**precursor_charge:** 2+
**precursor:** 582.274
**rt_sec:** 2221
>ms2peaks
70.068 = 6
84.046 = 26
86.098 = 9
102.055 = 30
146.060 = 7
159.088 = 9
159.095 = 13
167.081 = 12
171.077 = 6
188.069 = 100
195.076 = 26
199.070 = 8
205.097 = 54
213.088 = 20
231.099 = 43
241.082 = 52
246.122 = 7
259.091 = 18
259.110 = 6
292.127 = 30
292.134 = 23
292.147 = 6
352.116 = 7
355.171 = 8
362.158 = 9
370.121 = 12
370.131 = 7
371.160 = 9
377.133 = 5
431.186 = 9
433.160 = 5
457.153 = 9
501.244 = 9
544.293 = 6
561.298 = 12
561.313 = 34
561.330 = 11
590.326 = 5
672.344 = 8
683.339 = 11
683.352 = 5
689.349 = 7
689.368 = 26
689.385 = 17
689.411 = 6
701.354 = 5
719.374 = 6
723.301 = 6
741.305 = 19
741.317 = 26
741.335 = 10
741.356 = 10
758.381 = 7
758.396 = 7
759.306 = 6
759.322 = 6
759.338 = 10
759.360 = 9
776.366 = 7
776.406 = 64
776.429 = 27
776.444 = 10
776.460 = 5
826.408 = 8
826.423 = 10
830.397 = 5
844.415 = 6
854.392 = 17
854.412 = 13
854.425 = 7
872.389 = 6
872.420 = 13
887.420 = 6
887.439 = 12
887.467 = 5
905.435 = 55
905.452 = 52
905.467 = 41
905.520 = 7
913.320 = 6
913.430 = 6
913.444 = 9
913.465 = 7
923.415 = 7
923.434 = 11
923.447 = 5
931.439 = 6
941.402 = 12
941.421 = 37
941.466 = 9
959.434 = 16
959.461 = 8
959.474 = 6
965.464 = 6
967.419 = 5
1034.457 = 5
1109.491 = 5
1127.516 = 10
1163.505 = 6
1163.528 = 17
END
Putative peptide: EEESQRLSW (0.99)
Molecular formula: C49H74N14O19
Matched intensity: 43%
Backbone bonds with an ion: 7 of 8
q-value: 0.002
Protein's organism: Homo sapiens
Matched peaks:
776.41,y6
205.10,y1
905.45,y7
241.08,b2-H2O
231.10,a2
941.42,b8-H2O
561.31,y4
102.06,a1
292.13,y2
689.37,y5
741.32,b6-H2O
259.09,b2
854.39,b7-H2O
1163.53,parent
959.43,b8
872.42,b7
887.44,y7-H2O
370.12,b3-H2O
86.10,immonium L/I
457.15,b4-H2O
371.16,b6-H2O^2
672.34,y5-NH3
758.40,y6-H2O
759.32,b6
931.44,a8
844.42,a7
544.29,y4-NH3

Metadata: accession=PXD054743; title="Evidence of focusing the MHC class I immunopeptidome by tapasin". Organism of origin: Homo sapiens. The study asks whether the peptide-editing chaperone tapasin focuses the MHC class I peptide repertoire toward high-affinity ligands. MHC class I peptides were eluted from 721.220 cells engineered to express tapasin and one of three closely related allomorphs: HLA-B*44:02 (tapasin dependent), HLA-B*44:05 (tapasin independent) or HLA-B*44:05 W147A (tapasin dependent). The peptides of each line were fractionated into pools and analysed by mass spectrometry. Sample details: strain: LCL 721.220; material: B-lymphoblast cell line; genotype: HLA-B*44:02 with tapasin; extract: MHC class I immunoaffinity purified peptides, acid eluted; fraction: 5. The peptides were not produced by a protease digestion step. Spectra were acquired on TripleTOF 5600.